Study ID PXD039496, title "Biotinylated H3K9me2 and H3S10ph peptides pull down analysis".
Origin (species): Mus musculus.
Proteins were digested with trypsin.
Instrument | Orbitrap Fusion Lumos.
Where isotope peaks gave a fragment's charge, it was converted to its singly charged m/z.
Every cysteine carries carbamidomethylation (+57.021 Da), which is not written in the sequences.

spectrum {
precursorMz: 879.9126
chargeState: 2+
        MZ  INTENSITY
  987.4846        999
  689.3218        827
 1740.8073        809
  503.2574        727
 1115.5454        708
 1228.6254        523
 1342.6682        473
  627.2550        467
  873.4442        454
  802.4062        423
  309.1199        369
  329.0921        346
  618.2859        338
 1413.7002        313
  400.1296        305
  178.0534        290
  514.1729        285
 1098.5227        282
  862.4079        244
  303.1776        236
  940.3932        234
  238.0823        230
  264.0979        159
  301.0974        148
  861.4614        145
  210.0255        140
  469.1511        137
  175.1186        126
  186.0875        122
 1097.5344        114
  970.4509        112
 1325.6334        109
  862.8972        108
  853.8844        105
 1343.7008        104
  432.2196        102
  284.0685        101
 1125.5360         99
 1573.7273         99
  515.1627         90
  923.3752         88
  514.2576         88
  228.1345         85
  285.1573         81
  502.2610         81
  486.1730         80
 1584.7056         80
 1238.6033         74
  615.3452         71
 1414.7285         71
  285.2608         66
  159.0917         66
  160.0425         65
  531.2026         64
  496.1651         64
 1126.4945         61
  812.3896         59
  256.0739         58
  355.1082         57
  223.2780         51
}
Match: no reliable match